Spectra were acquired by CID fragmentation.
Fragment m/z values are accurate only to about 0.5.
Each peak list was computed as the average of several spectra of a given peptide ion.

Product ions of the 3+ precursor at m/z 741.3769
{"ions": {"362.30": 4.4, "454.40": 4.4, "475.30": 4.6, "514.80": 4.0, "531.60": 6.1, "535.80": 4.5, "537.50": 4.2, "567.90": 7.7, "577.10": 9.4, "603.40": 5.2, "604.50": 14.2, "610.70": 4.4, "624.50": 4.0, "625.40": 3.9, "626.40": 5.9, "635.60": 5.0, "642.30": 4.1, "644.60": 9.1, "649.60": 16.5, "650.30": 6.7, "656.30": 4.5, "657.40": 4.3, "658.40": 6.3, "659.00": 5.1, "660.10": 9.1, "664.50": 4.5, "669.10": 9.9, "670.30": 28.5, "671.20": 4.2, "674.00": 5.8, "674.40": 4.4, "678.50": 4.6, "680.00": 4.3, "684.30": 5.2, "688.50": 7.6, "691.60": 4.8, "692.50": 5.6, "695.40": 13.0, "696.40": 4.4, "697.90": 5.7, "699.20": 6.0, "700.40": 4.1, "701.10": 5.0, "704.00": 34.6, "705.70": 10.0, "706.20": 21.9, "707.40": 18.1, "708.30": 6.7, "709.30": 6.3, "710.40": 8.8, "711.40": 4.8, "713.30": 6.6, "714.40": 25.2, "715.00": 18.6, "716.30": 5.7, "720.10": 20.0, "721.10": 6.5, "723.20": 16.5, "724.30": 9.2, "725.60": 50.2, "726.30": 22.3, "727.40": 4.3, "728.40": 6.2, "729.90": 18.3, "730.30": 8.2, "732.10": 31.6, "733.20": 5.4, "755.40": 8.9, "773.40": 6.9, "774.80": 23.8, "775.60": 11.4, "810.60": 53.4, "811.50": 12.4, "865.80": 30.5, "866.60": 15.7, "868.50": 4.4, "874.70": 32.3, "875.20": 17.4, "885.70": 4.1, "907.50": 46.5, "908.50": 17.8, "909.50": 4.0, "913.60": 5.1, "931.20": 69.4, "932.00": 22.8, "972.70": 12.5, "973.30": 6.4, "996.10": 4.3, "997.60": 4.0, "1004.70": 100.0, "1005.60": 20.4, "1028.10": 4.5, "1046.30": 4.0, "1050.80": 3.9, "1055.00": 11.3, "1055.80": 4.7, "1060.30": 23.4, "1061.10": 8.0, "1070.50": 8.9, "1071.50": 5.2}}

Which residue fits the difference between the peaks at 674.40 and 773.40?
Gap: 99.00 | Match: valine (V) | Residue mass: 99.07

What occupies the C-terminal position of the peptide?
The residue is lysine (K).

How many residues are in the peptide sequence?
Its length is 19 residues.

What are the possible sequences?
LTM(ox)LQAVLEHYPDAQVSYK
Match probability: 99%

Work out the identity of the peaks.
362.30 [b3]; 475.30 [b4]; 577.10 [b10++]; 603.40 [b5]; 604.50 [y10++]; 669.10 [y11++]; 670.30 [y17+++]; 674.40 [b6]; 695.40 [y6]; 696.40 [y6 isotope]; 704.00 [y18+++]; 725.60 [y12++]; 755.40 [b7-H2O or b13-H2O++]; 773.40 [b7]; 774.80 [y13++]; 810.60 [y14++ or y7]; 874.70 [y15++]; 907.50 [y8]; 908.50 [y8 isotope]; 931.20 [y16++]; 1004.70 [y17++]; 1055.00 [y18++]; 1070.50 [y9]; 1071.50 [y9 isotope]